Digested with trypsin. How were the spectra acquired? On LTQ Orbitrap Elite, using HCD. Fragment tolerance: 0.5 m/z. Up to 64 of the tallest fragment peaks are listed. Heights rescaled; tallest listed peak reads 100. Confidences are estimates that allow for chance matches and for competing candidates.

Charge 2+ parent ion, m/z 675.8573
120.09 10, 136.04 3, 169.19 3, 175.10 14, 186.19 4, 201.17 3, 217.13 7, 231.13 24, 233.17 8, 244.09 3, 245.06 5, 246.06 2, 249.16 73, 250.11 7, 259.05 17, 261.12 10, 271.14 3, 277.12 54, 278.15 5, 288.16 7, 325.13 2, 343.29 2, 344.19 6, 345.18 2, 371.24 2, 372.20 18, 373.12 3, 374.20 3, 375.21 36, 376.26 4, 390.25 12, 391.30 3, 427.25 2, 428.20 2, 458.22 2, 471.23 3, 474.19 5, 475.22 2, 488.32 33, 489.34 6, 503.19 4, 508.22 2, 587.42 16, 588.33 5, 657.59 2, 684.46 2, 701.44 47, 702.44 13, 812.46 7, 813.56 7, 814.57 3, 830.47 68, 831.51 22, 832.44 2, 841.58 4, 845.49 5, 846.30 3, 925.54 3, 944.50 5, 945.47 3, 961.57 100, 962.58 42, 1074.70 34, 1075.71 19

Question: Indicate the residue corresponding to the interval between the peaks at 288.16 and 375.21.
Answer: With a residue mass of 87.03, serine (S) matches the gap of 87.05.

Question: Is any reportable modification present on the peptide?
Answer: No, none to report.

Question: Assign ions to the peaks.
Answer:
- 175.10: y1 +R
- 288.16: y2 +L
- 375.21: y3 +S
- 488.32: y4 +L
- 587.42: y5 +V
- 701.44: y6 +N
- 830.47: y7 +E
- 961.57: y8 +M
- 1074.70: y9 +I
- 277.12: b2 +EF
- 390.25: b3 +I
- 271.14: y2-NH3
- 471.23: y4-NH3
- 684.46: y6-NH3
- 812.46: y7-H2O
- 944.50: y8-NH3
- 259.05: b2-H2O
- 372.20: b3-H2O
- 503.19: b4-H2O
- 845.49: b7-H2O
- 249.16: a2
- 120.09: imm. F
- 373.12: b3-H2O iso1
- 376.26: y3 iso1
- 391.30: b3 iso1
- 489.34: y4 iso1
- 588.33: y5 iso1
- 702.44: y6 iso1
- 831.51: y7 iso1
- 945.47: y8-NH3 iso1
- 962.58: y8 iso1
- 1075.71: y9 iso1

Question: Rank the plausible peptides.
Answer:
#1 EFIMENVLSLR (99%)

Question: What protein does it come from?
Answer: Transcription activator effector binding (Ccel_1100, B8HZV9, Ruminiclostridium cellulolyticum), residues 7 to 17.

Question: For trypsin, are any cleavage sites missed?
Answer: Zero missed sites.

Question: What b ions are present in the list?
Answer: b2 and b3.

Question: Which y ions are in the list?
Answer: y1, y2, y3, y4, y5, y6, y7, y8 and y9.